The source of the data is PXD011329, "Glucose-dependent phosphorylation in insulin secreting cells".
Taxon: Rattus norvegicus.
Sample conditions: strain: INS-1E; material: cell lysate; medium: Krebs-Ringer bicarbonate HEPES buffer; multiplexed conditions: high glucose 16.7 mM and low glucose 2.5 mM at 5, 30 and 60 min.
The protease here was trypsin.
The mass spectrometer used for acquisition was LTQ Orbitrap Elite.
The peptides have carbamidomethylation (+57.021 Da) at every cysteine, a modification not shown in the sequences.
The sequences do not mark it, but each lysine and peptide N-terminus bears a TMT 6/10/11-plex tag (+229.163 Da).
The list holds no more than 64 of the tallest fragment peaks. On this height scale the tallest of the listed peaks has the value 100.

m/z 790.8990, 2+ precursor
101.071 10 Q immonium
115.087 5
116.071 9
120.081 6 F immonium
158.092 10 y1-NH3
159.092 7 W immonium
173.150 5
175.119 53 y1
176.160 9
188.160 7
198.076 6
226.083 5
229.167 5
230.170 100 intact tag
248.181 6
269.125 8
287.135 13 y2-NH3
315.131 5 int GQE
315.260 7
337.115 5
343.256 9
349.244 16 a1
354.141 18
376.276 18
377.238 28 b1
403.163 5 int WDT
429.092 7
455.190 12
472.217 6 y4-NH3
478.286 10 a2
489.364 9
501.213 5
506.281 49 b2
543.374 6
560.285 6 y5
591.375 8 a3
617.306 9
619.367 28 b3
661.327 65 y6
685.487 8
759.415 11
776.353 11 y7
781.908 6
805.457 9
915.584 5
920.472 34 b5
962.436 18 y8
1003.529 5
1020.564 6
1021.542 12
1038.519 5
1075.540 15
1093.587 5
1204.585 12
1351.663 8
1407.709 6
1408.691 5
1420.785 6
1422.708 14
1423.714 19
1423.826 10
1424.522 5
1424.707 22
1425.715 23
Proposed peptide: FEIWDTAGQER (99%)
Modified residues: only the fixed ones; Formula: C68[13C]4H106N17[15N]O22; Error: +0.1 ppm; Bond coverage: 7 of 10; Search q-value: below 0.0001; Observed mass: 1579.783 Da; Order not shown by the fragments: A7-E10